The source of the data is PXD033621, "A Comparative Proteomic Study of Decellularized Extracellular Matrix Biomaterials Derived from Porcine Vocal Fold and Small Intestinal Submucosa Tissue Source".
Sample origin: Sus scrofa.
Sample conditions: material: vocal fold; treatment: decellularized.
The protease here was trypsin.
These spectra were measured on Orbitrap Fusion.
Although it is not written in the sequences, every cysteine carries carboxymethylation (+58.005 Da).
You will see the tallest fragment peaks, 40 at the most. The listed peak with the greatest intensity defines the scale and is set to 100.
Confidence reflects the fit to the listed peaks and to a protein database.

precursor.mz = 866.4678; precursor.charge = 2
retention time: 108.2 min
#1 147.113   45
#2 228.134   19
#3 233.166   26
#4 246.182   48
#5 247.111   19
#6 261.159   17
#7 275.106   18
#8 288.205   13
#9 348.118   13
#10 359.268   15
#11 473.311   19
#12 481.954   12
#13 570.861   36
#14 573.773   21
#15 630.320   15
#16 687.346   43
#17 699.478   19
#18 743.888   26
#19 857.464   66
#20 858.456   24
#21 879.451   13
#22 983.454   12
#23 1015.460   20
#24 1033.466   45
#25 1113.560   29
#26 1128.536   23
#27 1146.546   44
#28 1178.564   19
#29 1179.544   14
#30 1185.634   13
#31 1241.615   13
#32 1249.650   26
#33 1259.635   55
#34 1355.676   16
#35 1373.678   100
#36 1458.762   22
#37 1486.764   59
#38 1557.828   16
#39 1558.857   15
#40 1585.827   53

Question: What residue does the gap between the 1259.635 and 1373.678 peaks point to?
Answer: Gap: 114.043 | Match: asparagine (N) | Residue mass: 114.043

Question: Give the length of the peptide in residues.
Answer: 15 amino acid residues.

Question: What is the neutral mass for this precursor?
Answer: The calculation (m/z − 1.00728) × 2 returns 1730.921 Da.

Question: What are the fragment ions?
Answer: y1 147.113 | int(LN) 228.134 | y2 246.182 | y3 359.268 | y4 473.311 | y10++ 570.861 | b10++ 573.773 | b11++ 630.320 | b12++ 687.346 | y6 699.478 | b13++ 743.888 | precursor-H2O++ 857.464 | b9-H2O 1015.460 | b9 1033.466 | b10-H2O 1128.536 | b10 1146.546 | b11-H2O 1241.615 | b11 1259.635 | b12-H2O 1355.676 | b12 1373.678 | a13 1458.762 | b13 1486.764 | a14 1557.828 | b14 1585.827

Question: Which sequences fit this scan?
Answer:
#1 EAFEDVRADLLNLVK - 99%

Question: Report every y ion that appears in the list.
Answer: y1, y2, y3, y4, y6 and y10.

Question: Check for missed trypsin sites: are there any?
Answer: The peptide has 1, after R7.